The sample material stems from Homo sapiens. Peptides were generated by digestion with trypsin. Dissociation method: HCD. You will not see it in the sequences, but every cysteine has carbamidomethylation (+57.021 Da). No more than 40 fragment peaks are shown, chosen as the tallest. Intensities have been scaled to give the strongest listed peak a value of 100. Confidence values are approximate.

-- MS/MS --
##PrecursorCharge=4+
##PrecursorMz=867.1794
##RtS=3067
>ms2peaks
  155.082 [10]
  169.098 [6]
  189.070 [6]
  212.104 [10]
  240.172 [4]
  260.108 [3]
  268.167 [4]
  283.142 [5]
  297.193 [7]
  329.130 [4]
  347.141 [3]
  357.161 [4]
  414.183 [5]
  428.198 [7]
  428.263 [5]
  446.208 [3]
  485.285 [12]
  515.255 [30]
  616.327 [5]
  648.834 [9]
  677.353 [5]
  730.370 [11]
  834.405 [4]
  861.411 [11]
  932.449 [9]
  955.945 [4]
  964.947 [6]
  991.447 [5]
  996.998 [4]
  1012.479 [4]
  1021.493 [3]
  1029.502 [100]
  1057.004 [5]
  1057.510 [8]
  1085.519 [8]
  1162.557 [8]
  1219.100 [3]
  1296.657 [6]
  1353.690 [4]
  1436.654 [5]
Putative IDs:
* GMASVGPQSYGGGMRPPPNSLAGPGLPAMNMGPGVR	0.90
Formula: C147H237N45O44S4; Explained intensity: 91%; Backbone bonds with an ion: 17 of 35; From protein: Single-stranded DNA-binding protein 4 (SSBP4, Q9BWG4); Location: 205-240; Precursor neutral mass: 3464.688 Da; Stretches of unproven order: G1-M2, G6-R15, P16-S20, P24-G25, P33-R36
Fragment ions:
155.082: int. GP
169.098: int. PA
189.070: b2
212.104: int. PN
260.108: b3
268.167: int. PGL
283.142: int. GPQ
329.130: b4-H2O
347.141: b4
414.183: int. PAMN
428.198: b5-H2O
428.263: y4
446.208: b5
485.285: y5
515.255: y10++
616.327: y6
648.834: y13++
730.370: y7
861.411: y8
932.449: y9
955.945: b20-H2O++
964.947: b20++
1012.479: y10-NH3
1021.493: b21++
1029.502: y10
1057.004: b22++
1057.510: b22++ 13C
1085.519: b23++
1162.557: b25++
1219.100: b26++
1296.657: y13
1353.690: y14
1436.654: b15